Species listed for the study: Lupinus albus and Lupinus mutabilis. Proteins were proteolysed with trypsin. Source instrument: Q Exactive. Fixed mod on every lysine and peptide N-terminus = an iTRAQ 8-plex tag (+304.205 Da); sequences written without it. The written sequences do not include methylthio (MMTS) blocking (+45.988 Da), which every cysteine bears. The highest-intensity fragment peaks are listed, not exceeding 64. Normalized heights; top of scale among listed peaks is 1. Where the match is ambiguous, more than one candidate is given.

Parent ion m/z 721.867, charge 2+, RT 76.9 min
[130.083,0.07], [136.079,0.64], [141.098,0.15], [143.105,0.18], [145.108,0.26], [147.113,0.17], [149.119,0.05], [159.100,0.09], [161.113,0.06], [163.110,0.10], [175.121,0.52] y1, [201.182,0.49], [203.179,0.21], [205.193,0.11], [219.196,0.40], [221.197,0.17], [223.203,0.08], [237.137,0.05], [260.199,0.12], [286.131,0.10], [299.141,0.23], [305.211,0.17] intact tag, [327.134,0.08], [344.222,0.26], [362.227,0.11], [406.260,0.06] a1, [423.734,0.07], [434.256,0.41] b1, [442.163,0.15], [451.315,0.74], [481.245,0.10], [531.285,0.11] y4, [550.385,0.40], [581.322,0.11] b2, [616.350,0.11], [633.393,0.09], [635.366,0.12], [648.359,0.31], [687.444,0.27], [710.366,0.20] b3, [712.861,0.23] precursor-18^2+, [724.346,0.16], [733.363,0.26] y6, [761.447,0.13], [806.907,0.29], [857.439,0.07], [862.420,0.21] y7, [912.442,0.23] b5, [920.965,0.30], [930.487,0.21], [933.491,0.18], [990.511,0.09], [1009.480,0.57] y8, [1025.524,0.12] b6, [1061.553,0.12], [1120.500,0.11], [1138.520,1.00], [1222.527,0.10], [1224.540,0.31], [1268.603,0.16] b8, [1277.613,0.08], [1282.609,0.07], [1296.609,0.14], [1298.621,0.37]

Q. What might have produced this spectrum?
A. EFEMALQDR, probability 99%

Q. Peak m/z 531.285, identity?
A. The peak at m/z 531.285 is the ion y4, which here means the last 4 residues (LQDR), charge 1+.

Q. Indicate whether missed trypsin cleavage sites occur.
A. None present.